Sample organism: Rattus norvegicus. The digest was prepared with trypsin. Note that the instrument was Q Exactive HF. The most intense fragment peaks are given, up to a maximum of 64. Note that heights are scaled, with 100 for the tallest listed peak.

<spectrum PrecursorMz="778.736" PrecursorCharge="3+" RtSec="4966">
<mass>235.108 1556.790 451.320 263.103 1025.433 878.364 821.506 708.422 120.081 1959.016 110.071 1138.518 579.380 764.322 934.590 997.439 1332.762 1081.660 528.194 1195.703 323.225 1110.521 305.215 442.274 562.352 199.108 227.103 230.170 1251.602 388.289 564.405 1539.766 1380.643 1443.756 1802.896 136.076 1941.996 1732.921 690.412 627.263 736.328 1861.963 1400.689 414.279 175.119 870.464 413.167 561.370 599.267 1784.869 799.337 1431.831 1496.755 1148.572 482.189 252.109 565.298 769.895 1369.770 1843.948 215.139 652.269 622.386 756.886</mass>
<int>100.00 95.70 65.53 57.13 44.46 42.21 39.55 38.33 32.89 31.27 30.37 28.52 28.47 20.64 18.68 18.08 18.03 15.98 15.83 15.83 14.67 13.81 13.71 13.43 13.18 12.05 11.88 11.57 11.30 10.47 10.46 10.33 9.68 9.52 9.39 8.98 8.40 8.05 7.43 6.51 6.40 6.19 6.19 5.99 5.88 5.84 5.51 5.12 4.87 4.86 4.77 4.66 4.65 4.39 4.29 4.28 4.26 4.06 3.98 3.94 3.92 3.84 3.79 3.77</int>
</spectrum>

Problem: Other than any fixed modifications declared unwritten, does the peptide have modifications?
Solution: Yes, the peptide bears a TMTpro tag on K17.

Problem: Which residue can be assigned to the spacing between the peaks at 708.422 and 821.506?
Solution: That is a gap of 113.084, so it matches leucine or isoleucine (L/I) (residue mass 113.084).

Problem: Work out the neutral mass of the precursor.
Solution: That works out to 2333.186 Da: (m/z − 1.00728) × 3.

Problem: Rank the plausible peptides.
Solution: DFLPEGEDVHNFLLEQK(+304.21)
Reliability: confident
Alternatives: nothing close

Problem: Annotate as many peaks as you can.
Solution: H immonium (110.07), F immonium (120.08), internal-PE-CO (199.11), internal-PE (227.10), a(2)+ (235.11), internal-HN (252.11), b(2)+ (263.10), tag ion (305.22), internal-PEGE (413.17), y(1)+ (451.32), internal-PEGED (528.19), y(2)-H2O+ (561.37), y(2)-NH3+ (562.35), y(2)+ (579.38), internal-PEGEDV (627.26), y(3)-H2O+ (690.41), y(3)+ (708.42), y(4)+ (821.51), y(5)+ (934.59), y(6)+ (1081.66), y(7)+ (1195.70), y(8)+ (1332.76), y(9)+ (1431.83), y(12)+ (1732.92), y(13)-H2O+ (1843.95), y(13)+ (1861.96), y(14)-NH3+ (1942.00), y(14)+ (1959.02)

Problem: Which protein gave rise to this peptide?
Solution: Eukaryotic translation initiation factor 4 gamma, 3 (Eif4g3, A0A8I6A378), residues 1569 to 1585.

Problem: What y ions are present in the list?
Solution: y1, y2, y3, y4, y5, y6, y7, y8, y9, y12, y13 and y14.

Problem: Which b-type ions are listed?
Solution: b2.

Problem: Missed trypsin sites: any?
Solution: It has none.